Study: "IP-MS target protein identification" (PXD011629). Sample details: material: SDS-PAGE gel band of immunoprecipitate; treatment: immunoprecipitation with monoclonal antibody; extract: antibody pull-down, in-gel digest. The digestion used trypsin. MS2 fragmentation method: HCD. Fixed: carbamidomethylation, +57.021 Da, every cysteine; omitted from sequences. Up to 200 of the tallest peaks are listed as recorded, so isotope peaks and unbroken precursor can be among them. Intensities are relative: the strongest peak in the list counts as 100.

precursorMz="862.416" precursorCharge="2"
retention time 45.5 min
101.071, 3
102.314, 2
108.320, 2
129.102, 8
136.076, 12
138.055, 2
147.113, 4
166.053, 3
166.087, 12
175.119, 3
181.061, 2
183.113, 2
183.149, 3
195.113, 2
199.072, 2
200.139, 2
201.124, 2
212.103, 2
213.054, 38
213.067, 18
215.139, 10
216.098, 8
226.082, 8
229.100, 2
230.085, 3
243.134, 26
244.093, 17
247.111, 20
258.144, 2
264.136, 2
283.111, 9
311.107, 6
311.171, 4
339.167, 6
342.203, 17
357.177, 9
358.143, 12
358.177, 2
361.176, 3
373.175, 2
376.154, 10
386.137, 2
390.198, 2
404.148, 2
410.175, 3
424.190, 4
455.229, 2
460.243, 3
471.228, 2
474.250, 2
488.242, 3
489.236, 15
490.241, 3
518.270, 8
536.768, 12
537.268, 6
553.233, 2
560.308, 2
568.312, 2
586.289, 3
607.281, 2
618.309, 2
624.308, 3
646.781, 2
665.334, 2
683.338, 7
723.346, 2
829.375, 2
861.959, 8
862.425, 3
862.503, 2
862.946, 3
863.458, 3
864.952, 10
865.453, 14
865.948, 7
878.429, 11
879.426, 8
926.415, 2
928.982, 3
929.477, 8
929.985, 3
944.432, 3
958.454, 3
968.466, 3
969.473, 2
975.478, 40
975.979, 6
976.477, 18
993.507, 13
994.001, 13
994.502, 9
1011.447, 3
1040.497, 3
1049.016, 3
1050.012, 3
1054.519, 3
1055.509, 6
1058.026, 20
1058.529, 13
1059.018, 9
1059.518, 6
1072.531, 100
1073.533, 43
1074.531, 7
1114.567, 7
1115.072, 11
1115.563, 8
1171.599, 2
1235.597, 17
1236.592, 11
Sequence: IEVM[Oxidation]YPPPYLDNEK
Certainty: 99%
Calculated mass: 1722.8175 Da
Matched intensity: 58%
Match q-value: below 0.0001
Protein: T-cell-specific surface glycoprotein CD28 (CD28, P10747)
Order taken from the database: I1-E2, P8-Y9, L10-D11, N12-E13
Labelled peaks: y1-H2O+ = 129.102, immonium Y = 136.076, y1+ = 147.113, internal PP = 195.113, a2+ = 215.139, internal NE-CO = 216.098, internal NE-H2O = 226.082, b2+ = 243.134, internal NE = 244.093, internal VM[Oxidation] = 247.111, y2-H2O+ = 258.144, internal M[Oxidation]Y-CO = 283.111, internal M[Oxidation]Y = 311.107, b3+ = 342.203, internal EVM[Oxidation]-H2O = 358.143, internal YPP = 358.177, y3-NH3+ = 373.175, internal EVM[Oxidation] = 376.154, y3+ = 390.198, internal VM[Oxidation]Y = 410.175, internal YPPP = 455.229, b4-H2O+ = 471.228, y8++ = 488.242, b4+ = 489.236, b4+ 13C = 490.241, y9++ = 536.768, y9++ 13C = 537.268, internal PPPYL = 568.312, internal PPYLD = 586.289, y5+ = 618.309, internal PPPYLD = 683.338, y7+ = 878.429, y7+ 13C = 879.426, y8-NH3+ = 958.454, y8+ = 975.478, y8+ 13C = 976.477, y9-H2O+ = 1054.519, y9-NH3+ = 1055.509, y9+ = 1072.531, y9+ 13C = 1073.533, y9+ 13C2 = 1074.531, y10+ = 1235.597, y10+ 13C = 1236.592